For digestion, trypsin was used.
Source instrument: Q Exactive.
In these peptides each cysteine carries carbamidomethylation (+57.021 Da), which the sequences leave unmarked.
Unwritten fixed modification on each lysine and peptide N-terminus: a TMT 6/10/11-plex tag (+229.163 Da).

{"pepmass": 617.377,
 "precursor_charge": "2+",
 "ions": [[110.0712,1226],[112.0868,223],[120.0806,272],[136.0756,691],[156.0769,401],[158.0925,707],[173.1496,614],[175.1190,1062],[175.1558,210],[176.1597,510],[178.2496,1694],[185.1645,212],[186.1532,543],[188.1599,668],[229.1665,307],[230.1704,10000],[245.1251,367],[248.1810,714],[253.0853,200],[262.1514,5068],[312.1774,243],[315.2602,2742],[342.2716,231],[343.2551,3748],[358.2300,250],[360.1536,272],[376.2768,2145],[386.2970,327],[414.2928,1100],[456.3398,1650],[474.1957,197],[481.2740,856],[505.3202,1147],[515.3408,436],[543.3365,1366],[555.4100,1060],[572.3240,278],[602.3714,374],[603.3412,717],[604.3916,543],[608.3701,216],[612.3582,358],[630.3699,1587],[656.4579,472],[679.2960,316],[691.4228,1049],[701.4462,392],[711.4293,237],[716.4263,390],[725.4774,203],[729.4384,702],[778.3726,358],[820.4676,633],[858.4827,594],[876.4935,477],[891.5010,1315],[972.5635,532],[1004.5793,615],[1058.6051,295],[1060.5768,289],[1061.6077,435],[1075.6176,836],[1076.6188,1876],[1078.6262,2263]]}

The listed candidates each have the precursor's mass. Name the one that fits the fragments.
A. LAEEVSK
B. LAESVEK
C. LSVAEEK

B fits best. b and y ions with a match: 8 for A, 12 for B and 6 for C.

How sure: 0.99
Assignments: 230.1704 tag ion | 343.2551 b1 | 315.2602 a1 | 376.2768 y1 | 630.3699 b4 | 543.3365 b3 | 891.5010 y6 | 505.3202 y2 | 414.2928 b2 | 691.4228 y4 | 729.4384 b5 | 820.4676 y5 | 858.4827 b6 | 604.3916 y3 | 515.3408 a3 | 701.4462 a5 | 602.3714 a4 | 612.3582 b4-H2O | 386.2970 a2 | 711.4293 b5-H2O | 608.3701 parent-H2O^2